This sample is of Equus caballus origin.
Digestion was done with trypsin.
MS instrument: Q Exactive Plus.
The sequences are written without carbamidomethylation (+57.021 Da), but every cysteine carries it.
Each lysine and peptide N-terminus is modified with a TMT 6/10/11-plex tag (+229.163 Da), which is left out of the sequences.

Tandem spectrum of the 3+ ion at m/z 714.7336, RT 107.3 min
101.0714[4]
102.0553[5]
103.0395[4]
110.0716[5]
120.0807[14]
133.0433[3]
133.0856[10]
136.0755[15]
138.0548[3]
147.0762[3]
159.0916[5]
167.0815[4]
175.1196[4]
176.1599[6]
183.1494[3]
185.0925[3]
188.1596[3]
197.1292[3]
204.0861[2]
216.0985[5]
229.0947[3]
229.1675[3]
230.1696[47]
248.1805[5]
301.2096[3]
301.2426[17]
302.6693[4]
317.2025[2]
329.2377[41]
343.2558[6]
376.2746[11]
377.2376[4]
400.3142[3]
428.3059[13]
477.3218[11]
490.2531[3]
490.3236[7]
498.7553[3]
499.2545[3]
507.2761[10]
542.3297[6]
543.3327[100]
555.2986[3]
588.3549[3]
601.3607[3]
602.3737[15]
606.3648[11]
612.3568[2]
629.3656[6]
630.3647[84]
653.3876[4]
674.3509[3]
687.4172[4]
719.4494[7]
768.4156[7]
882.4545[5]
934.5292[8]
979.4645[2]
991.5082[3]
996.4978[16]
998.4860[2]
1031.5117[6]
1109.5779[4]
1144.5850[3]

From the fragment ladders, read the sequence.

The neutral mass calculated from the precursor m/z 714.7336 and charge 3+ is 2141.179 Da.

The y ladder begins at 19.018 (water plus a proton) and is read from the C-terminus:
y1 376.2746: +357.2568 = K(+229.16)
y2 477.3218: +101.0472 = T
y3 606.3648: +129.0430 = E
y4 719.4494: +113.0846 = L/I
From the final y ion to the full peptide (MH+): 1422.74 = a gap (residues unknown)

b series read N-terminus first; origin at a proton (1.007):
b1 377.2376: +376.2303 = F with the terminal +229.16
b2 490.3236: +113.0860 = L/I
b3 653.3876: +163.0640 = Y
b4 768.4156: +115.0280 = D
b5 882.4545: +114.0389 = N
b6 996.4978: +114.0433 = N
b7 1109.5779: +113.0801 = L/I

The complement of y 719.4494 lies 314.17 from b 1109.5779: a gap (residues unknown)

From these steps alone: FLYDNNL[314.17]LETK. L is written for L/I.

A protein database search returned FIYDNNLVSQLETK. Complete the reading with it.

Gap 314.17 -> VSQ (314.159)
Its calculated mass is 2141.177 Da, and the precursor gives 2141.179.

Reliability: 99%
Fragment annotation: Q immonium = 101.07, E immonium = 102.06, F immonium = 120.08, Y immonium = 136.08, tag ion = 230.17, y1 = 376.27, b1 = 377.24, y2 = 477.32, b2 = 490.32, y3-18 = 588.35, y3 = 606.36, b3 = 653.39, y4 = 719.45, b4 = 768.42, b5 = 882.45, b6-17 = 979.46, b6 = 996.50, b7 = 1109.58